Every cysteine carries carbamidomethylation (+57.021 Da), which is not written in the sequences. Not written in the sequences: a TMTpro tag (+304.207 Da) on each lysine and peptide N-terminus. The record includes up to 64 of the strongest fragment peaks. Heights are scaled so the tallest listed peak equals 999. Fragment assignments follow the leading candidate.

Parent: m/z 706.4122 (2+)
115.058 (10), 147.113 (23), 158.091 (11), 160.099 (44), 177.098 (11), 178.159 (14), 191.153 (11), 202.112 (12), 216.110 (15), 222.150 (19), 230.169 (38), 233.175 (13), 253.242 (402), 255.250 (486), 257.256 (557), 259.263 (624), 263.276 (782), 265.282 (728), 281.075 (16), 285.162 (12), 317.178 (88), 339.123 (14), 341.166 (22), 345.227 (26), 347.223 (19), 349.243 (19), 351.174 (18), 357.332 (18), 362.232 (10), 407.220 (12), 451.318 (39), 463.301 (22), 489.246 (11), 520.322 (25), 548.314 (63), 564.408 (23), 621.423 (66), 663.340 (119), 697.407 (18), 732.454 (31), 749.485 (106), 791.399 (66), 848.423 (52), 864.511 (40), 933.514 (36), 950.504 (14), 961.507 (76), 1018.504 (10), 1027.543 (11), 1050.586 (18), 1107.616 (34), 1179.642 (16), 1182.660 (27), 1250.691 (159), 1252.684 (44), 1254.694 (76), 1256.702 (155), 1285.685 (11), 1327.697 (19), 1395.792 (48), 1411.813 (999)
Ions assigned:
mz,ion
1411.813,parent
663.340,b3
749.485,y4
961.507,b6
791.399,b4
621.423,y3
548.314,b2
848.423,b5
864.511,y5
451.318,y1
933.514,a6
732.454,y4-NH3
520.322,a2
564.408,y2
697.407,parent-H2O++
1050.586,y6
362.232,b1
Potential peptides: {"GWDQGLK": 0.90}
Mods: only the fixed ones
Chemical formula: C52[13C]14H104N12[15N]4O17
Explained intensity: 27%
Source protein: peptidylprolyl isomerase (Fkbp14, A0A9J7KCM6)
Species: Cricetulus griseus
Observed mass: 1410.810 Da

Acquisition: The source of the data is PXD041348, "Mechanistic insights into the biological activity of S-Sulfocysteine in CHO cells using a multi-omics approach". Species sampled: Cricetulus griseus. Experimental condition: run type: fraction series; strain: CHO-K1 GS; material: cells; extract: tryptic peptides, high pH reversed-phase fraction; fraction: fraction 3. Digestion: trypsin. Note that the instrument was timsTOF Pro.